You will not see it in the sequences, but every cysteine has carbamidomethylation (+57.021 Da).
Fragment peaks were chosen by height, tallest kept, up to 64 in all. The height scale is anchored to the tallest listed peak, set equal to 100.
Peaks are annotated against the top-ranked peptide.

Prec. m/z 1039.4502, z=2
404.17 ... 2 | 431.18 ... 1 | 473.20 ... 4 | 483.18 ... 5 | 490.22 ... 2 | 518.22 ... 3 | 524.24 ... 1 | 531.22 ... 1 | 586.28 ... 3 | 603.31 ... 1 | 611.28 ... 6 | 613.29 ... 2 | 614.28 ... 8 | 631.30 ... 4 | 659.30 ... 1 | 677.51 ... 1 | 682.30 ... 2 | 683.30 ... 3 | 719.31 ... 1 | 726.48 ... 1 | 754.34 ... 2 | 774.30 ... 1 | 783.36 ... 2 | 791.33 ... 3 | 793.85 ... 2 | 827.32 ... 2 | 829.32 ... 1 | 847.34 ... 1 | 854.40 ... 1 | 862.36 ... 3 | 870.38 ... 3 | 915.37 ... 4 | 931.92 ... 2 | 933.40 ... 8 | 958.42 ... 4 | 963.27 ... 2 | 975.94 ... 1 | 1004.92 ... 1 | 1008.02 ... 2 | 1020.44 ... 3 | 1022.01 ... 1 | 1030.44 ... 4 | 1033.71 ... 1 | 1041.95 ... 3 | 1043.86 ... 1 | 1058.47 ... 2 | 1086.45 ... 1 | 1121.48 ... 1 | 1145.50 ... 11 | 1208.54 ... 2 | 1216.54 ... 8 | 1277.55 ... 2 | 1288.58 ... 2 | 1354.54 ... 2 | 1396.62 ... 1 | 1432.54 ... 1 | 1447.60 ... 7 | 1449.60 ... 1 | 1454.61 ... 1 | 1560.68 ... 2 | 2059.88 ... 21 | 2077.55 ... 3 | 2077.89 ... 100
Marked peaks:
y4: 524.24
y5: 611.28
y6: 682.30
y7: 783.36
y8: 870.38
y10: 1058.47
y11: 1145.50
y12: 1216.54
y14: 1447.60
y15: 1560.68
y18++: 931.92
b4: 404.17
b5: 518.22
b6: 631.30
b7: 791.33
b8: 862.36
b9: 933.40
b10: 1020.44
b11: 1121.48
b12: 1208.54
b14: 1396.62
b6-H2O: 613.29
b6-NH3: 614.28
b7-NH3: 774.30
b13-H2O: 1277.55
b15-H2O: 1449.60
a5: 490.22
a6: 603.31
precursor-H2O++: 1030.44
precursor: 2077.89
Top candidate: QSTSNICAASTSSTASFDSR
Confidence in the match: confident, 99%
Other possibilities: none close
Theoretical neutral mass: 2076.9018 Da | Error: -7.7 ppm | Cleavages seen: 14 of 19 | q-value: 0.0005 | Neutral mass: 2076.886 Da

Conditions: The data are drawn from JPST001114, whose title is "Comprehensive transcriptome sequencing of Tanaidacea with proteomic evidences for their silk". The sample was taken from Zeuxo ezoensis. For digestion, trypsin was used. The mass spectrometer used for acquisition was timsTOF Pro.